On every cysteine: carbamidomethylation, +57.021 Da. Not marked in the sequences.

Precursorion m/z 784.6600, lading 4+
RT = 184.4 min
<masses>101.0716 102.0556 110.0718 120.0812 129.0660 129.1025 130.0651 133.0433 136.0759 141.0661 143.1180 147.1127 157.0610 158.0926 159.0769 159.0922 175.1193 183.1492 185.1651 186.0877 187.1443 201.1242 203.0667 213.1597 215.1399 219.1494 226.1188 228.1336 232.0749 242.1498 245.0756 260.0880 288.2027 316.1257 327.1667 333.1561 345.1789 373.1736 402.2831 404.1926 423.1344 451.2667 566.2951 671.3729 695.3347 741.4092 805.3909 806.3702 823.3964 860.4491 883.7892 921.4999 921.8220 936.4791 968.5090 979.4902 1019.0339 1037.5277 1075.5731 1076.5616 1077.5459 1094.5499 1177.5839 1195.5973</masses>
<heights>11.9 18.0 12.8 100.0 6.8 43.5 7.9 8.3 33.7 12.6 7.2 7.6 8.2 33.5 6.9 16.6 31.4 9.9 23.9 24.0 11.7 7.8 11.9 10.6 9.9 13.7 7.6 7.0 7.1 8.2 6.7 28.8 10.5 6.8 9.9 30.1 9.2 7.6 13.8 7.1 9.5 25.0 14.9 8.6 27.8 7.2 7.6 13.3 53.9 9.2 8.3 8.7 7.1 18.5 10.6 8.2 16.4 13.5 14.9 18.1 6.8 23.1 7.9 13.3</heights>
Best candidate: SDGLLAGN[Deamidated]EKLTMQNLNDRLASYLDKVR, 50%; or SDGLLAGNEKLTMQNLNDRLASYLDKVR isolated at M+1, 40%
Organism: Homo sapiens
Observed mass: 3134.611 Da
Matched peaks under the best match: 175.1193 -> y(1) +R | 402.2831 -> y(3) +KV | 968.5090 -> y(16)++ | 1019.0339 -> y(17)++ +T | 1075.5731 -> y(18)++ +L | 860.4491 -> y(22)+++ | 921.8220 -> y(24)+++ +LA | 203.0667 -> b(2) +SD | 260.0880 -> b(3) +G | 373.1736 -> b(4) +L | 158.0926 -> y(1)-NH3 | 345.1789 -> a(4) | 242.1498 -> LAG internal | 101.0716 -> immonium Q | 102.0556 -> immonium E | 136.0759 -> immonium Y

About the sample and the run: Species of origin: Homo sapiens. The sample: material: peripheral blood mononuclear cells; treatment: inflammatory stimulation plus dexamethasone; extract: cytoplasmic proteins. Tandem mass spectra were obtained by HCD.